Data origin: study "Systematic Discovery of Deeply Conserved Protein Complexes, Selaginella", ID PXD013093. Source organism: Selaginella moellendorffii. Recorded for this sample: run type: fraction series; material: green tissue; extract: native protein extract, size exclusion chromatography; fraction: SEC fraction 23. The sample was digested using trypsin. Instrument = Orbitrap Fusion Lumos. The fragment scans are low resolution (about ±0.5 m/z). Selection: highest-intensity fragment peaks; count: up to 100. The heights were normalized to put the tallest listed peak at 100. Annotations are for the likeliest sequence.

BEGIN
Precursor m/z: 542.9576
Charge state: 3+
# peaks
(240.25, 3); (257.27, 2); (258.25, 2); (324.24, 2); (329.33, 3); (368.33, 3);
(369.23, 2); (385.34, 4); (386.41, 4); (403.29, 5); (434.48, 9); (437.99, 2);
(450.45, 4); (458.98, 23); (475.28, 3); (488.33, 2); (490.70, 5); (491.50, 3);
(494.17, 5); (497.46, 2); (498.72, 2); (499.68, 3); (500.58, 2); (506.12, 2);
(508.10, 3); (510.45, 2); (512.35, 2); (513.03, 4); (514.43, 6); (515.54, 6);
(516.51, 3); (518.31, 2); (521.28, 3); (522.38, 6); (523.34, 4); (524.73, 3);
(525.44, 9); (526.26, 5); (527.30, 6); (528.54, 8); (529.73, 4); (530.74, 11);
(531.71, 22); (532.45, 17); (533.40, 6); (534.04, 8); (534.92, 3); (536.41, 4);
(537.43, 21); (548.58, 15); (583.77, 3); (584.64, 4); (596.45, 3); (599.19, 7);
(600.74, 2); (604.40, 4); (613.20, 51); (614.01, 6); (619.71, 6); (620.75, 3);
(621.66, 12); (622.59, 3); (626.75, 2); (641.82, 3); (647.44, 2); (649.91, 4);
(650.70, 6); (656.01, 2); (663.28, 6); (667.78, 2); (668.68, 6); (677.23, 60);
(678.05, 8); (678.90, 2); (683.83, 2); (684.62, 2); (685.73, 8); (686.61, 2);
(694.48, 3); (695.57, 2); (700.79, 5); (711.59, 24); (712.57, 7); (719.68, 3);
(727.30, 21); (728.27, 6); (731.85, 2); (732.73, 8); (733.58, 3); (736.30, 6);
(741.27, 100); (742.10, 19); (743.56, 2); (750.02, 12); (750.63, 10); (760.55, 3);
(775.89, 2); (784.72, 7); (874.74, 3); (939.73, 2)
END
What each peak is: 329.33 [b3] | 434.48 [b8²⁺] | 458.98 [y7²⁺] | 525.44 [b5] | 532.45 [y4] | 533.40 [y4 iso1] | 537.43 [p-H2O³⁺] | 548.58 [b10²⁺] | 596.45 [b6] | 613.20 [b11²⁺] | 647.44 [y5] | 677.23 [b12²⁺] | 711.59 [b7] | 712.57 [b7 iso1] | 727.30 [y13-H2O²⁺] | 741.27 [b13²⁺] | 760.55 [y6]
Candidates:
- RATPVADRLDEQQK (confidence 0.99)
Monoisotopic mass: 1625.8485 Da
Cleavages seen: 10 of 13
Observed mass: 1625.851 Da
Order not shown by the fragments: R1-T3, P4-V5